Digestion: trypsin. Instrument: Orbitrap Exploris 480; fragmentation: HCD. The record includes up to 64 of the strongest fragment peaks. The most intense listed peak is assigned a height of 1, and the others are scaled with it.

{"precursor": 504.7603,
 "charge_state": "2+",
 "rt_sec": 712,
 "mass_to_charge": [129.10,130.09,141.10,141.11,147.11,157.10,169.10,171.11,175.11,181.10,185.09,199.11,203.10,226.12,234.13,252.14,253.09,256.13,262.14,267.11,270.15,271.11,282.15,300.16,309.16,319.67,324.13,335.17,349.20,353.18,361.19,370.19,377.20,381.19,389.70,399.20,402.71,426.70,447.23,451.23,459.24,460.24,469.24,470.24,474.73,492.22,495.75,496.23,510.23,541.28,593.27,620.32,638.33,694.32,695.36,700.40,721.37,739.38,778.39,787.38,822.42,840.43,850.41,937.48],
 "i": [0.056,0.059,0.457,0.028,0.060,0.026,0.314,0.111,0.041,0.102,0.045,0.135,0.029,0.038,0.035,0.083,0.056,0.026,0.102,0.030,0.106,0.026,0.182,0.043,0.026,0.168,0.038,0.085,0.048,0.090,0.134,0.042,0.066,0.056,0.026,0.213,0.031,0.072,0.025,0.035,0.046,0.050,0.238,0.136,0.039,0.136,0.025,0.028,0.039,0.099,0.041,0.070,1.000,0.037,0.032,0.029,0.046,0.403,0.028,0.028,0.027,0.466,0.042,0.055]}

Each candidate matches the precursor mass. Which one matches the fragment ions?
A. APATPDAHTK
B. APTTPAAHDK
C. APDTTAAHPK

B, sequence APTTPAAHDK. How many b and y ions match? 5 for A, 14 for B and 5 for C.

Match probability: 0.99
Fragment matches: {"129.10": "y(1)-H2O", "130.09": "y(1)-NH3", "141.10": "a(2)", "147.11": "y(1)", "169.10": "b(2)", "171.11": "int PT-CO", "175.11": "int TT-CO", "181.10": "int PT-H2O", "185.09": "int TT-H2O", "199.11": "int PT", "203.10": "int TT", "252.14": "b(3)-H2O", "253.09": "int HD", "262.14": "y(2)", "270.15": "b(3)", "282.15": "int PTT-H2O", "300.16": "int PTT", "319.67": "y(6)++", "324.13": "int AHD", "353.18": "b(4)-H2O", "361.19": "y(7)-H2O++", "370.19": "y(7)++", "377.20": "int PAAH", "381.19": "y(3)-H2O", "399.20": "y(3)", "460.24": "y(9)-H2O++", "469.24": "y(9)++", "470.24": "y(4)", "492.22": "int PAAHD", "541.28": "y(5)", "620.32": "y(6)-H2O", "638.33": "y(6)", "721.37": "y(7)-H2O", "739.38": "y(7)", "822.42": "y(8)-H2O", "840.43": "y(8)", "937.48": "y(9)"}